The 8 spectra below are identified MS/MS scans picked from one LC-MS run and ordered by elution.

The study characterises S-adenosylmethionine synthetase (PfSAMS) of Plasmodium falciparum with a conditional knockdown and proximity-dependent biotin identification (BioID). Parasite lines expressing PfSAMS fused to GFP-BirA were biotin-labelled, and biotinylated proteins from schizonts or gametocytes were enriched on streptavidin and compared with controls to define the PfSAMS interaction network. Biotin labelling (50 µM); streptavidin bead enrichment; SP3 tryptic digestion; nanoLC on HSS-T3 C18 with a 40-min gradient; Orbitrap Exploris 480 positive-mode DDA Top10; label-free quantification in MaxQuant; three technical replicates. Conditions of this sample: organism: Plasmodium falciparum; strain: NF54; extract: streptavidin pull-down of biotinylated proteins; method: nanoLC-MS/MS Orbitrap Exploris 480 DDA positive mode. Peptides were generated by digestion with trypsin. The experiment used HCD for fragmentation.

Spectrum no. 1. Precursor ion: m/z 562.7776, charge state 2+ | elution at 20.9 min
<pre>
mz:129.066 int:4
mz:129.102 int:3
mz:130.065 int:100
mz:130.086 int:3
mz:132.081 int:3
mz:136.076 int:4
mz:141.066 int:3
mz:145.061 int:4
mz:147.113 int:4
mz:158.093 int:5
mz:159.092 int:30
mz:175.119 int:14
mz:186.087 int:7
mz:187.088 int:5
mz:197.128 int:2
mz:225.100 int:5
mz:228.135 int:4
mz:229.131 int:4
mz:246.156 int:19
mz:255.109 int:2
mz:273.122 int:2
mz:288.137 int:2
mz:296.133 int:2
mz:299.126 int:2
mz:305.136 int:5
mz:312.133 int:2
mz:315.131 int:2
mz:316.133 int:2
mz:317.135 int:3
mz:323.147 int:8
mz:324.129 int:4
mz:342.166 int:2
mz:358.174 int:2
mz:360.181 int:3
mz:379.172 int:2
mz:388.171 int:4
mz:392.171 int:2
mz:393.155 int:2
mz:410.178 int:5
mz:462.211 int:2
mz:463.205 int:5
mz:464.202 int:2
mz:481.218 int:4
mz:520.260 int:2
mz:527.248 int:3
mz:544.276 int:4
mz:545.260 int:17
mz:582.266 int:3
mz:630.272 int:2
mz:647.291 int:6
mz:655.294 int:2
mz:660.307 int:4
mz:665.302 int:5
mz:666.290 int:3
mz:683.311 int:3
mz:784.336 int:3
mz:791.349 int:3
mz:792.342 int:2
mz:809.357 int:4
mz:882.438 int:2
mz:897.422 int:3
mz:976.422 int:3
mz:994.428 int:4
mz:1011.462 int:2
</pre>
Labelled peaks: [(228.135, "b2"), (994.428, "y8-NH3"), (136.076, "immonium Y"), (147.113, "y1"), (784.336, "y6"), (129.102, "y1-H2O"), (897.422, "y7"), (130.086, "y1-NH3"), (655.294, "y5"), (1011.462, "y8")]
Possible peptides:
* INIESEEYK	strong, 90%
Modifications: none | Explained intensity: 8%

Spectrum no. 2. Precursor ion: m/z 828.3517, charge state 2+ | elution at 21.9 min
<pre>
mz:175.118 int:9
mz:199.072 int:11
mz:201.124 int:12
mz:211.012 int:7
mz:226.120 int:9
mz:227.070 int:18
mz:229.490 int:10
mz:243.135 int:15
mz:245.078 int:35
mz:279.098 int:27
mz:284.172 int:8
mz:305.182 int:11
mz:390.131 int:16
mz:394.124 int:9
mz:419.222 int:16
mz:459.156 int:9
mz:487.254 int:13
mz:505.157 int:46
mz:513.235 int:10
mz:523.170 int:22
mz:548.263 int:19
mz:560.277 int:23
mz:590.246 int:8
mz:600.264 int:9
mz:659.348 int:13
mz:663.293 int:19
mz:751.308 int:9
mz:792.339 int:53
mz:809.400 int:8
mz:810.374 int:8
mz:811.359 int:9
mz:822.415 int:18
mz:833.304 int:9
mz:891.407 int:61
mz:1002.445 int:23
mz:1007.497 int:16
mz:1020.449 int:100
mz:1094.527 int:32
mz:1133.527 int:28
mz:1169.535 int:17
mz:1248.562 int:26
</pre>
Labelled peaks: [(1020.449, "y9"), (891.407, "y8"), (792.339, "y7"), (505.157, "b4-H2O"), (245.078, "b2"), (1133.527, "y10"), (279.098, "internal-DY"), (1248.562, "y11"), (1002.445, "y9-H2O"), (523.170, "b4"), (548.263, "y5"), (663.293, "y6"), (227.070, "b2-H2O"), (390.131, "b3-H2O"), (419.222, "y4"), (243.135, "internal-IE"), (305.182, "y3"), (394.124, "internal-DYD")]
Possible peptides:
* EDYDIEVEDENGTK	very strong, 99%
Modifications: none | Explained intensity: 66%

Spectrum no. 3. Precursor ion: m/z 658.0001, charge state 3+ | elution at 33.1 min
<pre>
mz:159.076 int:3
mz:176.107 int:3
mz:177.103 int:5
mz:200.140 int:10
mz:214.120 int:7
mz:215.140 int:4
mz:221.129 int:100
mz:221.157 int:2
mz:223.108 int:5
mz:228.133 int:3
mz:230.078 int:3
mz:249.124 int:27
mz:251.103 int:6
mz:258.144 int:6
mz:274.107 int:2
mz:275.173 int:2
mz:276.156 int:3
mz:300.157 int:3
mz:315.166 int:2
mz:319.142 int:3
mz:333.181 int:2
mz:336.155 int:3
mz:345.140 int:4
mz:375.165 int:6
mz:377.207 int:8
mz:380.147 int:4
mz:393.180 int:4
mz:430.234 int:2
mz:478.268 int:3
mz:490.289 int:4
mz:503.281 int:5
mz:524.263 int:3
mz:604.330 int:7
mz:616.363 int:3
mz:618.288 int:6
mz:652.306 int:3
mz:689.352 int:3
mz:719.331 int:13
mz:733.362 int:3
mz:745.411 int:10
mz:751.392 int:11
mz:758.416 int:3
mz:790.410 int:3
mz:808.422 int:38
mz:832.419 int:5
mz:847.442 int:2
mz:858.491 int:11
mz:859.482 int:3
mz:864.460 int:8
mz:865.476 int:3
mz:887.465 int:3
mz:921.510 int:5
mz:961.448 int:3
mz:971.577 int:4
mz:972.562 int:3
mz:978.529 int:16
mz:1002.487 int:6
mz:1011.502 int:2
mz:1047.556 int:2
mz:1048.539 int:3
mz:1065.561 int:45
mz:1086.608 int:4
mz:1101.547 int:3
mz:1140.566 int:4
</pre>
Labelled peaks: [(719.331, "y6"), (200.140, "a2"), (864.460, "b8"), (618.288, "y5"), (258.144, "y2-NH3"), (832.419, "y7"), (1140.566, "b10"), (652.306, "b6"), (961.448, "y8"), (228.133, "b2"), (733.362, "b7-H2O"), (275.173, "y2"), (847.442, "b8-NH3"), (315.166, "a3")]
Possible peptides:
* NIDAHTVLFEITNNDQK	strong, 90%
Modifications: none | Explained intensity: 15%

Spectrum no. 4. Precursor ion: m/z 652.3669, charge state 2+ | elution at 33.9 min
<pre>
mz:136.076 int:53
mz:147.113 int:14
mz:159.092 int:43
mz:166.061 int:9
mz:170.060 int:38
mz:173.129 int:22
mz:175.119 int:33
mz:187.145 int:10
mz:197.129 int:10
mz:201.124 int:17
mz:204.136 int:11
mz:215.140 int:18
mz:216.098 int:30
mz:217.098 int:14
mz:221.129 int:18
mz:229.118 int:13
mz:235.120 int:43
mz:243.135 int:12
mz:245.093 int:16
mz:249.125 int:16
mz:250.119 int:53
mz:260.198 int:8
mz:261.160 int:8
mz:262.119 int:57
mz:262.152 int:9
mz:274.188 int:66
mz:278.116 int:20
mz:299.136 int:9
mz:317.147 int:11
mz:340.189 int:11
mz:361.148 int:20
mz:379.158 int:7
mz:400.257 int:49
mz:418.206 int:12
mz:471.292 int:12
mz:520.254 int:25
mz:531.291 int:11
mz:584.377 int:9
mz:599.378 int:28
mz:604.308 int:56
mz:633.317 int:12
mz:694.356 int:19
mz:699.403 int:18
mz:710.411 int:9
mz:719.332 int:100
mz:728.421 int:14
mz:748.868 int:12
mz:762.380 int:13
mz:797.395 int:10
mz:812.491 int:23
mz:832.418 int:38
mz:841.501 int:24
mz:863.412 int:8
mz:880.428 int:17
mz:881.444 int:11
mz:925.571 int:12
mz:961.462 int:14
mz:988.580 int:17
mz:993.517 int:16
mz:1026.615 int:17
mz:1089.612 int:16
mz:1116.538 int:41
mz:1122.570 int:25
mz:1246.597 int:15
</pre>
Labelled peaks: [(250.119, "a2"), (136.076, "immonium Y"), (400.257, "y4"), (812.491, "y8"), (278.116, "b2"), (361.148, "b3-H2O"), (699.403, "y7"), (1026.615, "y10"), (147.113, "y1"), (925.571, "y9"), (471.292, "y5"), (204.136, "y2"), (584.377, "y6"), (379.158, "b3")]
Possible peptides:
* NYTIIDIAPVGK	very strong, 99%
Modifications: none | Explained intensity: 22%
Likely interfering peptide: FNVPHIGDIEIDSQDVR [z=3] - y1 175.119, b2 262.119, y2 274.188, y5 604.308, y6 719.332, y7 832.418, b8 880.428, y8 961.462, b9 993.517, y11 1246.597

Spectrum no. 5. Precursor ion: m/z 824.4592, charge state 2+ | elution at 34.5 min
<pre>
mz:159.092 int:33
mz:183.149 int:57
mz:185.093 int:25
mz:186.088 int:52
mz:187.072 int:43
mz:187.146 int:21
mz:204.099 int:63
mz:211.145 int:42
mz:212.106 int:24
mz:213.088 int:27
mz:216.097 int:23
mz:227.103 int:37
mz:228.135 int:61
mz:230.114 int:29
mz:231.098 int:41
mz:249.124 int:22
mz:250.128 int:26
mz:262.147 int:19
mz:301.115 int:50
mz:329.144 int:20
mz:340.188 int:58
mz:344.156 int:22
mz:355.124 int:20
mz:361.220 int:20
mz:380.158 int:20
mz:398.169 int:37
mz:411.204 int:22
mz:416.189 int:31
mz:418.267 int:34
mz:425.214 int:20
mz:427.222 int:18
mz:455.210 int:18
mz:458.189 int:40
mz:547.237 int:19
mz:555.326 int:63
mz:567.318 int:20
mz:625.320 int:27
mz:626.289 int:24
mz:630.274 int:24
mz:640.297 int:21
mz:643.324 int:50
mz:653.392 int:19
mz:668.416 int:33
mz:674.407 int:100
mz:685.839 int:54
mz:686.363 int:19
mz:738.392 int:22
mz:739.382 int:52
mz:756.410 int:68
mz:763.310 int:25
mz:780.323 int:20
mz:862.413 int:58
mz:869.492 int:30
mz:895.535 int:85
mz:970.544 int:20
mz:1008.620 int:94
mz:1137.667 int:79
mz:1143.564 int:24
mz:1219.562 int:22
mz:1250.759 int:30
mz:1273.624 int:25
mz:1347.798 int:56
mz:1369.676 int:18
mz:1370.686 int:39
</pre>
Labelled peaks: [(674.407, "y12^2"), (1008.620, "y9"), (895.535, "y8"), (1137.667, "y10"), (555.326, "y5"), (340.188, "internal-PLE"), (1347.798, "y12"), (186.088, "b2"), (301.115, "b3"), (398.169, "b4"), (418.267, "y4"), (668.416, "y6"), (1250.759, "y11"), (640.297, "b6"), (567.318, "internal-PLEIN"), (380.158, "b4-H2O")]
Possible peptides:
* ANDPLEINLIHSALK	very strong, 99%
Modifications: none | Explained intensity: 36%

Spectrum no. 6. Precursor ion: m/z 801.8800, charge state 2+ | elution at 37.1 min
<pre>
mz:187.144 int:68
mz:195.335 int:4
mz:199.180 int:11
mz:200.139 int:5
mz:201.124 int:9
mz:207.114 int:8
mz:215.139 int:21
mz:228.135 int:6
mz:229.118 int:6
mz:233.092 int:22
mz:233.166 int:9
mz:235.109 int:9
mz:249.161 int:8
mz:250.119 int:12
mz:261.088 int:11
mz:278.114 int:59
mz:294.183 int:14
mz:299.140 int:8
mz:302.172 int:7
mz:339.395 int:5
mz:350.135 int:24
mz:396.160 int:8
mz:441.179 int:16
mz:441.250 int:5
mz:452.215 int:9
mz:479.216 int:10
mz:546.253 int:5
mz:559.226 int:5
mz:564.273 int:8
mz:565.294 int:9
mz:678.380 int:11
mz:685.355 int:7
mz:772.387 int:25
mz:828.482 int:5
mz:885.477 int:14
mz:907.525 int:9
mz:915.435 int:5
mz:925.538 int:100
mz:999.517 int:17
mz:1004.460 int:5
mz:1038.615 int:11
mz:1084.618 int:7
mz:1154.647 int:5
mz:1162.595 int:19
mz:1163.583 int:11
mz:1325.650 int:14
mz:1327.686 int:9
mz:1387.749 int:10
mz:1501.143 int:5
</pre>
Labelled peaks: [(278.114, "b2"), (772.387, "y6"), (1162.595, "y9"), (999.517, "y8"), (441.179, "b3"), (1325.650, "y10"), (885.477, "y7"), (294.183, "y2"), (250.119, "a2"), (261.088, "b2-NH3"), (479.216, "internal-ISYD"), (685.355, "y5")]
Possible peptides:
* YNYYNISYDLFK	very strong, 99%
Modifications: none | Explained intensity: 32%
Likely interfering peptide: TISFDIPPQEILTK [z=2] - b2 215.139, b3 302.172, b5 564.273, y7 828.482, y8 925.538, y12 1387.749

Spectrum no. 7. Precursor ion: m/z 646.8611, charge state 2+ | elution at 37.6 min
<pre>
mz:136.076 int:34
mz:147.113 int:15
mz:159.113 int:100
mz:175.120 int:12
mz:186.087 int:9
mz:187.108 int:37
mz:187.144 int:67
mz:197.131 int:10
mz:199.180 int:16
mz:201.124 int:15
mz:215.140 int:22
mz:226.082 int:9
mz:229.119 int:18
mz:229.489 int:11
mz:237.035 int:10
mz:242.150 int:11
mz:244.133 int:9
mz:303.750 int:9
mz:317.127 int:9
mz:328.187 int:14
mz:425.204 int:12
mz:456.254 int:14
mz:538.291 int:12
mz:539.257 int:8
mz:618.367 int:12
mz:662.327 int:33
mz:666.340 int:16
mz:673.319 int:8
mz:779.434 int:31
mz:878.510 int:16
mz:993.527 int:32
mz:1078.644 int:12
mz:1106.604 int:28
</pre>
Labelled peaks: [(159.113, "a2"), (187.108, "b2"), (136.076, "immonium Y"), (993.527, "y8"), (779.434, "y6"), (1106.604, "y9"), (229.119, "internal-ID"), (878.510, "y7"), (666.340, "y5"), (147.113, "y1"), (201.124, "internal-ID-CO"), (328.187, "internal-VID"), (425.204, "y3"), (538.291, "y4"), (242.150, "internal-LQ"), (244.133, "y2-H2O")]
Possible peptides:
* SVIDVLQLYDK	very strong, 99%
Modifications: none | Explained intensity: 60%

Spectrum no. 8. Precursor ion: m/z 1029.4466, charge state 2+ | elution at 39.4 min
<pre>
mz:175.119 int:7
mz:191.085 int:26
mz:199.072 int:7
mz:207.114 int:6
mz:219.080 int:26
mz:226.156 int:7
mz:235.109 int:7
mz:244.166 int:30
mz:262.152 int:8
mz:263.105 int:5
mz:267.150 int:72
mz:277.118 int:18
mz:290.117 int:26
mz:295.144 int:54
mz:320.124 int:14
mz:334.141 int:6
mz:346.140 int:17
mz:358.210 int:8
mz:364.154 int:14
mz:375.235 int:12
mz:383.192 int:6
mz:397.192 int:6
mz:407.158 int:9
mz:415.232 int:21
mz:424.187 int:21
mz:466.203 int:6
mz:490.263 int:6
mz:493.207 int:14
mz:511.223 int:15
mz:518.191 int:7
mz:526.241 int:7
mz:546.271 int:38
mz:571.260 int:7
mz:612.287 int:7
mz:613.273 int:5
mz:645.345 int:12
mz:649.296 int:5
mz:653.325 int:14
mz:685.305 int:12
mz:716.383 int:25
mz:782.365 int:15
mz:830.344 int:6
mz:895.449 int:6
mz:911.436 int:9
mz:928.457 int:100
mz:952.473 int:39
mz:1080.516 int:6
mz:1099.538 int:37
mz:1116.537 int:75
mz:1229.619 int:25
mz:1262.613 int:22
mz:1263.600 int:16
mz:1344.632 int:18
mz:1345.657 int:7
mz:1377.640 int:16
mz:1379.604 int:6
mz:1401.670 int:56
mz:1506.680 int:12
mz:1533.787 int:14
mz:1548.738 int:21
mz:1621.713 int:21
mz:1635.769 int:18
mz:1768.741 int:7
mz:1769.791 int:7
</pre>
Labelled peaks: [(952.473, "y8"), (1099.538, "y9"), (290.117, "b3"), (191.085, "a2"), (219.080, "b2"), (1262.613, "y10"), (1621.713, "y13"), (1377.640, "y11"), (782.365, "y6"), (653.325, "y5"), (375.235, "y3"), (1506.680, "y12"), (358.210, "y3-NH3"), (262.152, "y2"), (175.119, "y1"), (1768.741, "y14"), (334.141, "internal-AFD"), (895.449, "y7"), (490.263, "y4")]
Possible peptides:
* SMAFDEDYFGLEYDLSR	very strong, 99%
Modifications: none | Explained intensity: 27%